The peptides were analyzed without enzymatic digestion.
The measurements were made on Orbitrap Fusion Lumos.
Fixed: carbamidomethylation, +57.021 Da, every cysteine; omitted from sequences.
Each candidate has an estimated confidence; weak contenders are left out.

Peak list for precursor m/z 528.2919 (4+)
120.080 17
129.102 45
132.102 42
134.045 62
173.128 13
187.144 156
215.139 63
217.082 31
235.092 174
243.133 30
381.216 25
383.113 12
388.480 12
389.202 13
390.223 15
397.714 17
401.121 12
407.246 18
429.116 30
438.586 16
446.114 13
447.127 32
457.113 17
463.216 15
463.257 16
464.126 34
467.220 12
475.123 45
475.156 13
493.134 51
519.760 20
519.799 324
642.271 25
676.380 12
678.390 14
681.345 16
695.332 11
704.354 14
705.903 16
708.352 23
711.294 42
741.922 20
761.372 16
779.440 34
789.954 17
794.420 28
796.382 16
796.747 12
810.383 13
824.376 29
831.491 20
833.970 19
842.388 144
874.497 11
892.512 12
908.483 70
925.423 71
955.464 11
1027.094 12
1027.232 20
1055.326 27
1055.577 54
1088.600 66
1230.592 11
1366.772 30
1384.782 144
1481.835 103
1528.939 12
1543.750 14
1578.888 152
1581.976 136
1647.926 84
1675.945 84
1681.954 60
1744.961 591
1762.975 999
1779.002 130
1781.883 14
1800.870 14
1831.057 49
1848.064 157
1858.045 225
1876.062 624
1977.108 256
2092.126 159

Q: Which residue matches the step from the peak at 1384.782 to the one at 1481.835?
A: The spacing comes out at 97.053. That corresponds to proline (P), residue mass 97.053.

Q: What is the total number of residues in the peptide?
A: Length: 19 residues.

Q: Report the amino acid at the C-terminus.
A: Aspartate (D)

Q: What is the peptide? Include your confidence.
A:
* [Acetyl]-MNRLFGKAKPKAPPPSLTD [high, 99%]

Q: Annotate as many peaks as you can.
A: 1762.975: b16 | 1876.062: b17 | 1744.961: b16-H2O | 1977.108: b18 | 1858.045: b17-H2O | 235.092: y2 | 1848.064: a17 | 187.144: internal-LT-CO | 1578.888: b14 | 1384.782: b12 | 1481.835: b13 | 1675.945: b15 | 908.483: y9-NH3 | 1088.600: b9 | 215.139: internal-LT | 134.045: y1 | 1055.577: precursor++ | 217.082: y2-H2O | 1366.772: b12-H2O | 708.352: y7-H2O | 833.970: y16++ | 789.954: b14++ | 120.080: imm(F) | 463.257: y9++ | 438.586: b11+++ | 761.372: b6 | 704.354: b5

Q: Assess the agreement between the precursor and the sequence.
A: Taking 528.2924 as the calculated m/z, the error equals -0.9 ppm.